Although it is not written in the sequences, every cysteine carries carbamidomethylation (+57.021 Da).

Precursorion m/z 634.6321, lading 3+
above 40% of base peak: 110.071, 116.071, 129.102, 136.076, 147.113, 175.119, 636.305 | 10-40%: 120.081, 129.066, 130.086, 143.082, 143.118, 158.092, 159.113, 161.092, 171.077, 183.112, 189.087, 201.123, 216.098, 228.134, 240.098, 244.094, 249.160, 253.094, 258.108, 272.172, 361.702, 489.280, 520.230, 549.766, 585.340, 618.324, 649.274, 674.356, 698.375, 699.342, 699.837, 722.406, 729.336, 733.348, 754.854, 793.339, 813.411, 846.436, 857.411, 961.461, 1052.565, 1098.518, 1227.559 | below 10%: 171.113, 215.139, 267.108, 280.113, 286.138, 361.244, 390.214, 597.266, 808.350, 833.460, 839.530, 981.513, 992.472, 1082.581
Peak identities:
ion	m/z
y1 +R	175.12
y3 +NT	390.21
y4 +V	489.28
y5 +E	618.32
y6 +D	733.35
y7 +L	846.44
y8 +D	961.46
y9 +H	1098.52
y9++	549.77
y10 +E	1227.56
y12++ +GL	699.34
y15++ +STQ	857.41
b2 +ST	189.09
y1-NH3	158.09
y13-NH3++	754.85
b2-H2O	171.08
b3-H2O	258.11
b10-NH3++	520.23
a2	161.09
imm. H	110.07
Ranked matches:
* STSTQGLEHDLDEVNTR [99%]
Modified residues: none; Theoretical neutral mass: 1900.8763 Da; Share of listed intensity explained: 40%; Bond coverage: 11 of 16; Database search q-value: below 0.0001; Protein match: Dystonin (DST, G1T6S4); Position in protein: 3315-3331; Species: Oryctolagus cuniculus; Measured neutral mass: 1900.874 Da

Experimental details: The sample derives from Oryctolagus cuniculus. Sample conditions: material: brain-derived extracellular vesicles. Digested with trypsin. The peptides were measured on Orbitrap Exploris 240.